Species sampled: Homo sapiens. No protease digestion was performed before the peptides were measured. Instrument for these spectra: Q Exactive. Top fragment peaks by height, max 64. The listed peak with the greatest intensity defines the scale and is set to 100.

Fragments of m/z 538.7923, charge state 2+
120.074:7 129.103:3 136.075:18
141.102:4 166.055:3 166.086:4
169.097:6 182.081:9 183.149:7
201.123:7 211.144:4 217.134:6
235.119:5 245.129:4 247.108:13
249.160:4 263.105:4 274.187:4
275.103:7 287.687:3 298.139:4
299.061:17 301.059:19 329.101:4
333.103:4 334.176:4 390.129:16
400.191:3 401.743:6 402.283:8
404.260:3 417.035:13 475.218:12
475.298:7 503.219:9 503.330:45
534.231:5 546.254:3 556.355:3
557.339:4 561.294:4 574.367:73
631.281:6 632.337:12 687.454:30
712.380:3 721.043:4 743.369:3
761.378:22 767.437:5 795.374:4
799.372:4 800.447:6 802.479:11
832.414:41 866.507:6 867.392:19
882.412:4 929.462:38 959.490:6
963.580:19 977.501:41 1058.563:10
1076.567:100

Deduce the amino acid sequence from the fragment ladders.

Precursor m/z 538.7923, charge 2+, neutral mass 1075.570 Da.

Reading the y ions from the C-terminus, with water plus a proton (19.018) as the start:
y2 274.187: +255.169 = a gap that fits R + V (order open)
y3 402.283: +128.096 = K
y4 503.330: +101.047 = T
y5 574.367: +71.037 = A
y6 687.454: +113.087 = L/I
y7 802.479: +115.025 = D
Going from the last y ion to the whole peptide (MH+): 274.10 = a gap consistent with H + H

Stepping through the b ions from the N-terminus, beginning from a proton (1.007):
b(n) 275.103: +274.096 = a gap (residues unknown)
b(n) 390.129: +115.026 = D
b(n) 503.219: +113.090 = L/I
b(n) 959.490: +456.271 = a gap (residues unknown)
Going from the last b ion to the whole peptide (MH+ minus water): 99.08 = V

b 959.490 plus y 274.187 differs from the neutral mass plus two protons by 156.09 = R

So far the sequence reads <274.096>DLATKRV, with masses in place of the unread parts. L stands for leucine or isoleucine, which have the same mass.

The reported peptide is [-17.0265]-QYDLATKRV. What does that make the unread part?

The gap of 274.096 is [-17.0265]-QY, calculated 274.095.
Its calculated mass is 1075.566 Da, and the precursor gives 1075.570.

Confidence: firm
Explained peaks:
immonium Y: 136.075
a(2): 247.108
y(2): 274.187
b(2): 275.103
y(5)^2+: 287.687
b(3): 390.129
y(7)^2+: 401.743
y(3): 402.283
a(4): 475.218
b(4): 503.219
y(4): 503.330
y(5)-18: 556.355
y(5)-17: 557.339
y(5): 574.367
y(6): 687.454
y(7): 802.479
b(8): 959.490
prec: 1076.567